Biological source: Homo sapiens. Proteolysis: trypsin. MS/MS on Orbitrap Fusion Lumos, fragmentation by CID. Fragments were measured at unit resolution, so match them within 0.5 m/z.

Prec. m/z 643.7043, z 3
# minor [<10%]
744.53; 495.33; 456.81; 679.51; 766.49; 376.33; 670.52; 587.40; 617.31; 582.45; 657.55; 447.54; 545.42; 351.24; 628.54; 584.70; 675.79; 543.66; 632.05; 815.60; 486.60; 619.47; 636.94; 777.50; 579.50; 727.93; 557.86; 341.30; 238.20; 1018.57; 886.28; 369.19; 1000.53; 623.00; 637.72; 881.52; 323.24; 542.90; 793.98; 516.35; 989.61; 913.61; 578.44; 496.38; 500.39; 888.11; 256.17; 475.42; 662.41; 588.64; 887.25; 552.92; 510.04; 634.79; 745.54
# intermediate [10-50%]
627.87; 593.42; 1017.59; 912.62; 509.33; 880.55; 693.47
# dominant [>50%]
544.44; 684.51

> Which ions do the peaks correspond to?
376.33 (y1) | 456.81 (y7++) | 509.33 (b6++) | 544.44 (y3) | 545.42 (y3 isotope) | 557.86 (b7++) | 582.45 (y9++) | 593.42 (b8++) | 619.47 (b3-H2O) | 627.87 (b9-H2O++) | 636.94 (b9++) | 657.55 (y4) | 684.51 (b10-H2O++) | 693.47 (b10++) | 744.53 (y5) | 745.54 (y5 isotope) | 766.49 (b4) | 777.50 (b12++) | 815.60 (y6) | 880.55 (b5) | 881.52 (b5 isotope) | 912.62 (y7) | 913.61 (y7 isotope) | 1000.53 (b6-NH3) | 1017.59 (b6) | 1018.57 (b6 isotope)

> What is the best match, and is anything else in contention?
[TMT6plex]-LFFENHPASIPAK[TMT6plex] - 99%

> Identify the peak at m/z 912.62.
The peak at m/z 912.62 comes from y7, that is, the last 7 residues (PASIPAK), charge 1+.

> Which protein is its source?
Pleckstrin homology domain-containing family G member 2 (PLEKHG2, Q9H7P9), residues 409 to 421.

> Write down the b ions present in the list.
b4, b5, b6, b7, b8, b9, b10 and b12.